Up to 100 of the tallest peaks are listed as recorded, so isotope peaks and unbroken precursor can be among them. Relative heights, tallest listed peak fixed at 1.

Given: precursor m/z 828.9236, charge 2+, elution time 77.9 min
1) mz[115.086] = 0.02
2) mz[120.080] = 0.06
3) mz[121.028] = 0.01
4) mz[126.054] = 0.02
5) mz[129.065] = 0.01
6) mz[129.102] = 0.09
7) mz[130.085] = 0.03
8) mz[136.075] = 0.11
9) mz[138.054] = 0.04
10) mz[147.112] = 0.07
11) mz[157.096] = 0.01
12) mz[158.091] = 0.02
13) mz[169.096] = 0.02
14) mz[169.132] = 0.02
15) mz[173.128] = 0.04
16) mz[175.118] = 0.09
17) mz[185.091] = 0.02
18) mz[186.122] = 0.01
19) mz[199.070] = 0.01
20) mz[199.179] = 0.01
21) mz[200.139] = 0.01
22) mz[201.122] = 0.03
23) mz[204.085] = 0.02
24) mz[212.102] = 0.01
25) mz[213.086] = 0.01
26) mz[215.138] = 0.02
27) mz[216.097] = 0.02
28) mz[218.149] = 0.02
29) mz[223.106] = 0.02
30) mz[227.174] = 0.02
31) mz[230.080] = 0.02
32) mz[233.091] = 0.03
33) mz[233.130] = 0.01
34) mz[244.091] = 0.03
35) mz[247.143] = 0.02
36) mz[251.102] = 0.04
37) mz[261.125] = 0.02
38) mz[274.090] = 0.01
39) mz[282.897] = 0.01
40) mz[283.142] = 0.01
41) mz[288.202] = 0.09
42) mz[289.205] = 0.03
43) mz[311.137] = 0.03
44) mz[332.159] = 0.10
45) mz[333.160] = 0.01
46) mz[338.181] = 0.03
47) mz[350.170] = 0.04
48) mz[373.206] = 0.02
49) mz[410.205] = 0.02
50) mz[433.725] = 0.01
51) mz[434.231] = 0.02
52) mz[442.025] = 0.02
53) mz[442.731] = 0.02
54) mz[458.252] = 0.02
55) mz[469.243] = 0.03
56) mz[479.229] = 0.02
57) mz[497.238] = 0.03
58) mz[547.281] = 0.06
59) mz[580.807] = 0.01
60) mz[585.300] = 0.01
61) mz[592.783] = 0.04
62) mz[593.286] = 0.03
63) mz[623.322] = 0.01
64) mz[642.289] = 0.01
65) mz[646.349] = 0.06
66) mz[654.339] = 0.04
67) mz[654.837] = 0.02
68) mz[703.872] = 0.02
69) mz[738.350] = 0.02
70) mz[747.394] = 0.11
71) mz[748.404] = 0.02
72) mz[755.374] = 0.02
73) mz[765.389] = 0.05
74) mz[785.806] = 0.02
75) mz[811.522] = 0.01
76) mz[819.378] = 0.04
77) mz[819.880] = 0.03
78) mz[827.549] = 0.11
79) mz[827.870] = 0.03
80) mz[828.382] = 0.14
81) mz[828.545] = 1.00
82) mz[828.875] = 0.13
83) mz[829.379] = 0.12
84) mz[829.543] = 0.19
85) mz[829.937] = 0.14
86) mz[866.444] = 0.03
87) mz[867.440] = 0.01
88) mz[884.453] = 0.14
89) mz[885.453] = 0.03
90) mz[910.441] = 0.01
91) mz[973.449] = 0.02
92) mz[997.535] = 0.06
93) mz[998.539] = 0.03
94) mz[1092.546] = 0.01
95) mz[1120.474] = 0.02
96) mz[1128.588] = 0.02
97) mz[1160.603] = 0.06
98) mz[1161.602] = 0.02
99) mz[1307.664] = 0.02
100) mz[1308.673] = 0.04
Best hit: YSVFYIHTVGGTNAK - 0.99
Molecular formula: C77H113N19O22; Monoisotopic mass: 1655.8308 Da; Intensity explained: 36%; Bonds covered: 10 of 14
Assigned peaks: F immonium = 120.080, y1-H2O = 129.102, y1-NH3 = 130.085, Y immonium = 136.075, y1 = 147.112, internal-VG = 157.096, y2-H2O = 200.139, y2-NH3 = 201.122, internal-TN = 216.097, y2 = 218.149, a2 = 223.106, b2-H2O = 233.091, internal-VF = 247.143, b2 = 251.102, internal-FY-CO = 283.142, internal-FY = 311.137, b3-H2O = 332.159, b3-H2O+i = 333.160, internal-HTV = 338.181, b3 = 350.170, internal-VFY = 410.205, y9-H2O^2 = 433.725, y9^2 = 442.731, a4 = 469.243, b4-H2O = 479.229, b4 = 497.238, y6 = 547.281, y11^2 = 580.807, b5-H2O = 642.289, y7 = 646.349, y12^2 = 654.339, y12^2+i = 654.837, y13^2 = 703.872, y8 = 747.394, y8+i = 748.404, b6-H2O = 755.374, y9-H2O = 866.444, y9-H2O+i = 867.440, y9 = 884.453, y9+i = 885.453, b7 = 910.441, y10 = 997.535, y10+i = 998.539, b9-H2O = 1092.546, y11 = 1160.603, y11+i = 1161.602, y12 = 1307.664

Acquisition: The biological source of the sample is Sparus aurata. Sample conditions: material: skin mucus; treatment: hypoxia. The proteins had been digested by trypsin. Spectra from Q Exactive.